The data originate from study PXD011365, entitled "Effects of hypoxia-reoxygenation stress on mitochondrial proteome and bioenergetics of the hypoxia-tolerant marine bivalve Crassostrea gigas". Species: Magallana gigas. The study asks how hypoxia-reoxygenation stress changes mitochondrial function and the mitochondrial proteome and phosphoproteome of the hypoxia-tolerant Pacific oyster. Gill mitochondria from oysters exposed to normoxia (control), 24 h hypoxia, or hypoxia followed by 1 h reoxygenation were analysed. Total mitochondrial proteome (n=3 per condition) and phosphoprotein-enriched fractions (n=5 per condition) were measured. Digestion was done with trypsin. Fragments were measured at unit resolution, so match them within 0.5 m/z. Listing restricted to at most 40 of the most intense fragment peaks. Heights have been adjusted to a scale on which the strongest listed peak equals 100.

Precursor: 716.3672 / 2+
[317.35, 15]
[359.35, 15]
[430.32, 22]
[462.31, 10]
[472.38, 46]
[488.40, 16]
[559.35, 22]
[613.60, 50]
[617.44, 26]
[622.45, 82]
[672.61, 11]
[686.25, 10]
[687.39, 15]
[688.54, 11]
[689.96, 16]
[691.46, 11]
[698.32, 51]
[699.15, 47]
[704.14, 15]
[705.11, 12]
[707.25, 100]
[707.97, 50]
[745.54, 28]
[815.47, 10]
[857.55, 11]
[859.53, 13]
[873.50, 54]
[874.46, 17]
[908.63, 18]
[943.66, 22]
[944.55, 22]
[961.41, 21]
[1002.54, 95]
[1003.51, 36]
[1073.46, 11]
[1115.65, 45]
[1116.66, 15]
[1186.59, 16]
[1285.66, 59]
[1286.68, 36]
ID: STQIEQQEELVK
Posterior probability: 99%
Competing matches: none found
Mods: none | Calculated monoisotopic mass: 1430.7253 Da | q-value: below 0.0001 | Stretches of unproven order: S1-T2
Identified fragments: 359.35 -> y3, 488.40 -> y4, 617.44 -> y5, 745.54 -> y6, 873.50 -> y7, 1002.54 -> y8, 1115.65 -> y9, 622.45 -> y10^2, 317.35 -> b3, 430.32 -> b4, 559.35 -> b5, 687.39 -> b6, 815.47 -> b7, 944.55 -> b8, 1073.46 -> b9, 1186.59 -> b10, 1285.66 -> b11, 707.25 -> prec-H2O^2, 874.46 -> y7 13C, 1003.51 -> y8 13C, 1116.66 -> y9 13C, 1286.68 -> b11 13C